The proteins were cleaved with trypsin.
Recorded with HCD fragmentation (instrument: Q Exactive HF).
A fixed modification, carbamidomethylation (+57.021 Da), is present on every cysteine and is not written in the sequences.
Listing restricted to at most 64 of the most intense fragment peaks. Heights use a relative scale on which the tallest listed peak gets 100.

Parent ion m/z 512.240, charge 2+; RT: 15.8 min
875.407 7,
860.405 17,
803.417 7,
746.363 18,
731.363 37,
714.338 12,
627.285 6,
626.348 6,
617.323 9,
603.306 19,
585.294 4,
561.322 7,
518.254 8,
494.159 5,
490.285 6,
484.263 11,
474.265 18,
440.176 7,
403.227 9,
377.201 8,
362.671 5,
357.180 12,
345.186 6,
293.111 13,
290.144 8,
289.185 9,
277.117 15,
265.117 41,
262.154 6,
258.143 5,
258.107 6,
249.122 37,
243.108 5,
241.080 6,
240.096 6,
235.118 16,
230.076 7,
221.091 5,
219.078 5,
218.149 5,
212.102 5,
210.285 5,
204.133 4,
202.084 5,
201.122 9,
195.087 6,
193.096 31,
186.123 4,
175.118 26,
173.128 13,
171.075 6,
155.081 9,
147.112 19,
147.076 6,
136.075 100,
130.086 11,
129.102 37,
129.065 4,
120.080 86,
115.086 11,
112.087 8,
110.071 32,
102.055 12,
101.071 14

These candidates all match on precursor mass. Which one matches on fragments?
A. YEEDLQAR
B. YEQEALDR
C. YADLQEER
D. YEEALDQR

(B)
Tally of matched b and y ions: 4 for A, 8 for B, 2 for C and 4 for D.

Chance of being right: 99%
Explained peaks:
101.071: imm. Q
102.055: imm. E
112.087: imm. R-17
136.075: imm. Y
175.118: y1
265.117: a2
290.144: y2
293.111: b2
357.180: y6-18^2
403.227: y3
474.265: y4
585.294: y5-18
603.306: y5
714.338: y6-17
731.363: y6
860.405: y7